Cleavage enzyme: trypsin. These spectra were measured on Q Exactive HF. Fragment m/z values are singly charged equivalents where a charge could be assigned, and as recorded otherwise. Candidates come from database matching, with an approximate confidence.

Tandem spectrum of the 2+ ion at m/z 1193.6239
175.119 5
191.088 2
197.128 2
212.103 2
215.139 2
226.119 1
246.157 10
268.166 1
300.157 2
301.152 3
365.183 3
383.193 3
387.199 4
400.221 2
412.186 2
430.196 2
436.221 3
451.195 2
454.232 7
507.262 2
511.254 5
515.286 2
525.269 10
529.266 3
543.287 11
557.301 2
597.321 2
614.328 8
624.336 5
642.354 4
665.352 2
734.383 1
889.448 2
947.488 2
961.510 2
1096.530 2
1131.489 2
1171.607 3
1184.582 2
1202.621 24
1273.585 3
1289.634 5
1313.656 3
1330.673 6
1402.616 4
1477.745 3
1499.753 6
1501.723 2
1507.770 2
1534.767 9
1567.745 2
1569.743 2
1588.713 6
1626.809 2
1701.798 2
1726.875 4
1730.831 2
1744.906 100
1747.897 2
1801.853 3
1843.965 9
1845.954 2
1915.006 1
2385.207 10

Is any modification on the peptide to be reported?
The answer is no.

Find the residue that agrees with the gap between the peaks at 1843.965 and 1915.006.
Observed 71.041, residue mass 71.037, matched to alanine (A).

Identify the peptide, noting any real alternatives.
EIGTAAVPLGFQPSASFVGPVDAR (99%)

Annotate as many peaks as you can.
y1 (175.119), int VP (197.128), a2 (215.139), int QP (226.119), y2 (246.157), int AVP (268.166), b3 (300.157), int GTAA (301.152), b4-H2O (383.193), b5-H2O (454.232), a6 (515.286), b6-H2O (525.269), b6 (543.287), y5 (557.301), y6 (614.328), b7-H2O (624.336), b7 (642.354), y9 (947.488), y12 (1202.621), y13-NH3 (1313.656), y13 (1330.673), y14 (1477.745), y15 (1534.767), y17-H2O (1726.875), y17 (1744.906), y18 (1843.965), y19 (1915.006)

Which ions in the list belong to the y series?
y1, y2, y5, y6, y9, y12, y13, y14, y15, y17, y18 and y19.

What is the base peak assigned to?
mz=1744.906; ion=y17; description=the last 17 residues (PLGFQPSASFVGPVDAR), charge 1+